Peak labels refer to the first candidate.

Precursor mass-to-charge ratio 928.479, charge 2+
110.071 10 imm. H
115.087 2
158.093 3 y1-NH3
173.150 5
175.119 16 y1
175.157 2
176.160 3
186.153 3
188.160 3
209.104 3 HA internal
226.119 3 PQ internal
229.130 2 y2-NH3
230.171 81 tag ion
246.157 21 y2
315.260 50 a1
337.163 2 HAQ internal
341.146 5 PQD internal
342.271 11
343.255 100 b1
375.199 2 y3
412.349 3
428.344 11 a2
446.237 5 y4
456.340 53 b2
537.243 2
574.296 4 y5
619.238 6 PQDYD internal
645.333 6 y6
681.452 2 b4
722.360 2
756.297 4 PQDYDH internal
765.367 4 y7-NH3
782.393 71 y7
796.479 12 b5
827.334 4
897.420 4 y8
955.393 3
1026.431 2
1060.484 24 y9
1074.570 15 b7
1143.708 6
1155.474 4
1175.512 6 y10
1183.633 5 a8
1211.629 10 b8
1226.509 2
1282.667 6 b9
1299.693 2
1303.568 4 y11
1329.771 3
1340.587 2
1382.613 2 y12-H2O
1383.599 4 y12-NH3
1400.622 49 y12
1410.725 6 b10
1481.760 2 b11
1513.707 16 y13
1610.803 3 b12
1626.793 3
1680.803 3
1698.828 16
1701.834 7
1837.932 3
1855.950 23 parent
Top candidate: [TMT6plex]-ILPQDYDHAQAEAR [99%]
Mods: a TMT 6/10/11-plex tag on the N-terminus
Chemical formula: C78[13C]4H127N22[15N]O26
Monoisotopic mass: 1854.9427 Da
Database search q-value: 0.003
Source protein: Reticulocalbin-1 (RCN1, Q15293)
Residues: 273-286
Species: Homo sapiens
Neutral mass: 1854.943 Da
Stretches of unproven order: none

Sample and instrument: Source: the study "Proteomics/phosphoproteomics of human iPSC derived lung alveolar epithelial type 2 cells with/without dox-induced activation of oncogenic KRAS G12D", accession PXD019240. The sample was prepared from Homo sapiens. Sample conditions: strain: iPSC line with NKX2-1 GFP and SFTPC tdTomato reporters; material: iPSC-derived alveolar epithelial type 2 cells; genotype: doxycycline-inducible KRAS G12D in AAVS1; extract: whole proteome; tmt mix: doxycycline vs vehicle. Proteins were digested with trypsin. The data come from Q Exactive HF-X. Charge deconvolution was applied to those fragments whose charge was readable.